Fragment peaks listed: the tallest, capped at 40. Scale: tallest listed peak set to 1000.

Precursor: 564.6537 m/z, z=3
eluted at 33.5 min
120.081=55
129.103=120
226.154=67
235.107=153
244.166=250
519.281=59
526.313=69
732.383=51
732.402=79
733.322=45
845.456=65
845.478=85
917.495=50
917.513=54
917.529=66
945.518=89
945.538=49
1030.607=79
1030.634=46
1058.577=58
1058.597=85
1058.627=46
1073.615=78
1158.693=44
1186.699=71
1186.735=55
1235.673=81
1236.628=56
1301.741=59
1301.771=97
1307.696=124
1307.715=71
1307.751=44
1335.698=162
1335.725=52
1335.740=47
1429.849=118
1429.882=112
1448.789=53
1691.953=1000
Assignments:
244.17 y2
1186.74 y11
1301.77 y12
1429.85 y13
526.31 y14 3+
917.50 b8
1236.63 b11
1335.70 b12
1448.79 b13
129.10 y1-H2O
226.15 y2-H2O
235.11 a2
1307.72 a12
1691.95 parent
120.08 imm(F)
First choice: DFKDALARVYGVIPK (0.99)
PTMs: none
Theoretical neutral mass: 1690.9406 Da
Observed mass: 1690.939 Da
Order not fixed by the main ion series: A5-R8, V9-G11, P14-K15

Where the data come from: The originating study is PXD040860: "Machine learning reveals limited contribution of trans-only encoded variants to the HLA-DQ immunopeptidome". Sample organism: Homo sapiens. Sample conditions: run type: fraction series; strain: IHW09090; material: HLA-homozygous B lymphoblastoid cells; medium: RPMI with 15% fetal bovine serum and sodium pyruvate; extract: HLA-DQ-bound peptides (SPVL3 antibody affinity eluate); fraction: RP-HPLC fraction 24. No enzymatic digestion preceded the measurement of these peptides. Spectra from TripleTOF 5600.